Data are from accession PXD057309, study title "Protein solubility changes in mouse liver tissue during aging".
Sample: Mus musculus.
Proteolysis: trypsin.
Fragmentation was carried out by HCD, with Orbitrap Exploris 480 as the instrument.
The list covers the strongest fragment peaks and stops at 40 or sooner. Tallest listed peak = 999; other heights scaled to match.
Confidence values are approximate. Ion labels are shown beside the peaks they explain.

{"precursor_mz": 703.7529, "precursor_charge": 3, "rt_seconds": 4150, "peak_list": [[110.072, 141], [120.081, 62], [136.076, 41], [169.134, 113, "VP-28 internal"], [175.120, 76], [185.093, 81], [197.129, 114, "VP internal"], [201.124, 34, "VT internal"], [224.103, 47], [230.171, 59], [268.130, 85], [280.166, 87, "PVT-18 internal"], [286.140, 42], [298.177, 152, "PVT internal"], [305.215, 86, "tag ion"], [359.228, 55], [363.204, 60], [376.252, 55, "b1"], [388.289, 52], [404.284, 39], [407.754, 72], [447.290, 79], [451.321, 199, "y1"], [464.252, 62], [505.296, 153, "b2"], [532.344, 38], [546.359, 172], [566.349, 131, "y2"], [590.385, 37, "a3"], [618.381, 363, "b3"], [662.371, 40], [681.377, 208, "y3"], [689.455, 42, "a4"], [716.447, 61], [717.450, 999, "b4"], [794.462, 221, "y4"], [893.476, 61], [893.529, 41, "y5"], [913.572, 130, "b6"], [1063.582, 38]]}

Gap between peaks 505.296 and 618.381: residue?
The distance between the peaks is 113.085, which fits the residue mass of leucine or isoleucine (L/I), 113.084.

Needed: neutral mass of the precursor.
2108.237 Da; that is (m/z − 1.00728) times 3.

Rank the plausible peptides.
- (+304.21)-AEIVPVTTTVLDDK(+304.21) - 99%

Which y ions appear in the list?
y1, y2, y3, y4 and y5.

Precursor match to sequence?
The error is +6.8 ppm relative to the theoretical m/z of 703.7481.